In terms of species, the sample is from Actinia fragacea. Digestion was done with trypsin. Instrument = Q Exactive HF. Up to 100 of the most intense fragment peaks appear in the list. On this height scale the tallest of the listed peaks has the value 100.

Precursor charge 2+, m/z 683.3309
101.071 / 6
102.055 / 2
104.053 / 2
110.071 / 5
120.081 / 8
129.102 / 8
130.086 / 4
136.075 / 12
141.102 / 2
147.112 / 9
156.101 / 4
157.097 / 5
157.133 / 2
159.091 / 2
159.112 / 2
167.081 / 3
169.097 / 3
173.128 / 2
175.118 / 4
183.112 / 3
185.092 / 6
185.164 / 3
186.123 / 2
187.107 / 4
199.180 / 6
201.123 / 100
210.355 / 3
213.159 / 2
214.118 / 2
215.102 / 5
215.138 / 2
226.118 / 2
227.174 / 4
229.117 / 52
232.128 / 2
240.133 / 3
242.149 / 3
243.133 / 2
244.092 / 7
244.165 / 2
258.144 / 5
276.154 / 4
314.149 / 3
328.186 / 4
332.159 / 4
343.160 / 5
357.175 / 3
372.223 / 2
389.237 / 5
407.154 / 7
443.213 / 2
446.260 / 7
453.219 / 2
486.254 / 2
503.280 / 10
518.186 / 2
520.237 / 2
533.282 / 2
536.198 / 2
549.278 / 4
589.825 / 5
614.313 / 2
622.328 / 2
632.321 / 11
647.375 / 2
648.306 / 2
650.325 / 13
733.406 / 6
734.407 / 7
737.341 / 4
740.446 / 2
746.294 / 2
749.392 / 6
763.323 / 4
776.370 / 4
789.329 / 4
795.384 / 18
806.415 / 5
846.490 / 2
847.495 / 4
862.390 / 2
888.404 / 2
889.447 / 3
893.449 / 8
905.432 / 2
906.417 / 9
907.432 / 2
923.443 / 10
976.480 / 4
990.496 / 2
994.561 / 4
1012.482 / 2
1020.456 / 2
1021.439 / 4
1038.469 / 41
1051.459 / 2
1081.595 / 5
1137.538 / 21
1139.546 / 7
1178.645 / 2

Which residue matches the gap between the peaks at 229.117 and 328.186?
Delta = 99.069; match: valine (V) (residue mass 99.068).

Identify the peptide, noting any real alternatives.
1) DIVDQYENLEK (0.99)

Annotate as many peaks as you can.
101.07 is imm(Q); 102.06 is imm(E); 129.10 is y_1-H2O; 130.09 is y_1-NH3; 136.08 is imm(Y); 147.11 is y_1; 185.16 is int. IV-CO; 187.11 is int. VD-CO; 201.12 is a_2; 213.16 is int. IV; 215.10 is int. VD; 215.14 is int. LE-CO; 229.12 is b_2; 243.13 is int. LE; 244.09 is int. DQ; 258.14 is y_2-H2O; 276.15 is y_2; 328.19 is b_3; 343.16 is int. VDQ; 357.18 is int. ENL; 389.24 is y_3; 407.15 is int. DQY; 443.21 is b_4; 453.22 is y_7-H2O(2+); 486.25 is y_4-NH3; 503.28 is y_4; 520.24 is int. YENL; 536.20 is int. DQYE; 614.31 is y_5-H2O; 632.32 is y_5; 795.38 is y_6; 905.43 is y_7-H2O; 906.42 is y_7-NH3; 923.44 is y_7; 1020.46 is y_8-H2O; 1021.44 is y_8-NH3; 1038.47 is y_8; 1137.54 is y_9

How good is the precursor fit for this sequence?
Using the theoretical m/z of 683.3303, one obtains an error of +0.9 ppm.